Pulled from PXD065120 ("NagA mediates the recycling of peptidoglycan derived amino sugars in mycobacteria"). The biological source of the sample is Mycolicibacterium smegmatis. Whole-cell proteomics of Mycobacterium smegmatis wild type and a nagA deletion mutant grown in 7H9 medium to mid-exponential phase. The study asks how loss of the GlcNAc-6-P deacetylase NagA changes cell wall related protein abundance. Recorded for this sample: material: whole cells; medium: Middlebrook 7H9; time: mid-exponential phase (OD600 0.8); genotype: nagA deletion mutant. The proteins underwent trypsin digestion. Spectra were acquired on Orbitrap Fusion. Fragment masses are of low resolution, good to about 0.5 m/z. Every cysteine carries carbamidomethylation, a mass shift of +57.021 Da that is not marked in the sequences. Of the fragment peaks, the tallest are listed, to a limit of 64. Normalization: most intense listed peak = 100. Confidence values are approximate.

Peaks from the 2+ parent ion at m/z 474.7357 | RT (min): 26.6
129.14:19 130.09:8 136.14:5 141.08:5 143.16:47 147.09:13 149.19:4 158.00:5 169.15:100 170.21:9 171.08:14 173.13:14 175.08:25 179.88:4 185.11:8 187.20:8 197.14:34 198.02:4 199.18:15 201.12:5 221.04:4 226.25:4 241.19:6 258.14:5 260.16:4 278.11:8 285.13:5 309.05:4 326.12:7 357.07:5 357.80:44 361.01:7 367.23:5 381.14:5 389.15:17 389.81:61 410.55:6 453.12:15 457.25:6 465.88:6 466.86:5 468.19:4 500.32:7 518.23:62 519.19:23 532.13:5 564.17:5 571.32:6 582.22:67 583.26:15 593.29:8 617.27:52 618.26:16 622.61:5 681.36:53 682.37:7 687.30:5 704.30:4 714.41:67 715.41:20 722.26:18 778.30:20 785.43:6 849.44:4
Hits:
1) VAPVEM[Oxidation]MR	0.55
2) VAPVEMM[Oxidation]R	0.45
Protein: Glutamate-1-semialdehyde 2,1-aminomutase (hemL, A0QR33) | Organism: Mycolicibacterium smegmatis
Annotated peaks, taking the likeliest candidate: y4+ at 582.22, y6++ at 389.81, y5+ at 681.36, a2+ at 143.16, y1+ at 175.08, y6+ at 778.30, y4+ M+1 at 583.26, y3+ at 453.12, b2+ at 171.08, y5+ M+1 at 682.37, y4-H2O+ at 564.17, b4+ at 367.23, y1-NH3+ at 158.00, y7+ at 849.44